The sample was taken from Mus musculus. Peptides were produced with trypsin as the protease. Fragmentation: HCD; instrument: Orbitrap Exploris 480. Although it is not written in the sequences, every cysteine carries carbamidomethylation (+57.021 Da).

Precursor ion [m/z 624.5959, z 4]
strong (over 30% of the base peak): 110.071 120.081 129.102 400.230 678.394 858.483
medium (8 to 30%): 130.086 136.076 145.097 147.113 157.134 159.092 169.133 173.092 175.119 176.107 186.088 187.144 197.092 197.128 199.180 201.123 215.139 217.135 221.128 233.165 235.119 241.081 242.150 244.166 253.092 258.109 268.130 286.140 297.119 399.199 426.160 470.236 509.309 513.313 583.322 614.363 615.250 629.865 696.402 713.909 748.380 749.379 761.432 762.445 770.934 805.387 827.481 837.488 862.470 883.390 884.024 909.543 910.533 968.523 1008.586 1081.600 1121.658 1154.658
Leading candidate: EGQELTALLNAPHIQALLLAHDK
Match confidence: secure
Runners-up: n/a
Chemical formula: C111H183N31O34; Monoisotopic mass: 2494.3544 Da; Precursor error: +0.0 ppm; Share of listed intensity explained: 32%; Bonds covered: 13 of 22; Protein's organism: Mus musculus; Measured neutral mass: 2494.354 Da
Peak labels: 110.071 (imm. H), 129.102 (y1-H2O), 130.086 (y1-NH3), 147.113 (y1), 297.119 (b3-H2O), 399.199 (y3), 426.160 (b4-H2O), 470.236 (y4), 583.322 (y5), 629.865 (y11^2+), 678.394 (y12^2+), 696.402 (y6), 713.909 (y13^2+), 770.934 (y14^2+), 827.481 (y15^2+), 884.024 (y16^2+), 910.533 (y17-H2O^2+), 1008.586 (y9), 1121.658 (y10)